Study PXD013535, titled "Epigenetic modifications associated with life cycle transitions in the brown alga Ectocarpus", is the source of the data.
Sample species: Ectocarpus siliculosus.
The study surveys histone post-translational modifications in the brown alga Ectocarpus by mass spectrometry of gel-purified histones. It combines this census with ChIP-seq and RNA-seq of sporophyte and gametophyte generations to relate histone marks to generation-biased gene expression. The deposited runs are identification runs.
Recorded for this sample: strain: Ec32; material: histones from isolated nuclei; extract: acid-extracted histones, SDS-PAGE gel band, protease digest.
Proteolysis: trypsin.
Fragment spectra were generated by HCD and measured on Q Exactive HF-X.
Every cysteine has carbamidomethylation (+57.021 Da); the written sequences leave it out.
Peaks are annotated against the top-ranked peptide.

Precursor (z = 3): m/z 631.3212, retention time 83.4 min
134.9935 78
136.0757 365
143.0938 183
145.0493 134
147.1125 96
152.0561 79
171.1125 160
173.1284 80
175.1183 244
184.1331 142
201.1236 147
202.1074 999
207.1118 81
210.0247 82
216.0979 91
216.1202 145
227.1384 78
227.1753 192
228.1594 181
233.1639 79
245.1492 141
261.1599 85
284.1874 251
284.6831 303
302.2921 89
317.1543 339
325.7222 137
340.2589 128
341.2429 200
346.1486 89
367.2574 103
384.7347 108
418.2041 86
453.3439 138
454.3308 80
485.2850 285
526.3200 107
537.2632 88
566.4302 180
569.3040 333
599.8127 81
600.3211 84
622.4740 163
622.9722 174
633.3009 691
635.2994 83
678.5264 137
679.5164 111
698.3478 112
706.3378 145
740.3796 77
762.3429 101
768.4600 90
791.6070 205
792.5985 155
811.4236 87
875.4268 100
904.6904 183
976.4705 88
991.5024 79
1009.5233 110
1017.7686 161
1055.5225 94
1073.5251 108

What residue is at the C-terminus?
The residue is arginine (R).

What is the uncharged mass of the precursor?
The m/z less the proton mass (1.00728), all multiplied by 3, is 1890.942 Da.

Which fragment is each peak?
b2 at 171.1125; y1 at 175.1183; y5(2+) at 317.1543; y9(2+) at 537.2632; y5-CH4SO at 569.3040; y5 at 633.3009; y6-CH4SO at 698.3478; b7 at 706.3378; y6 at 762.3429; y7-CH4SO at 811.4236; y7 at 875.4268; y8 at 976.4705; y9-CH4SO at 1009.5233; y9-H2O at 1055.5225; y9 at 1073.5251

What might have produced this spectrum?
IGSFSVDLPTLEPM[Oxidation]VDR [near certain, 99%]

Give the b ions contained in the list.
b2 and b7.

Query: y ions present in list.
y1, y5, y6, y7, y8 and y9.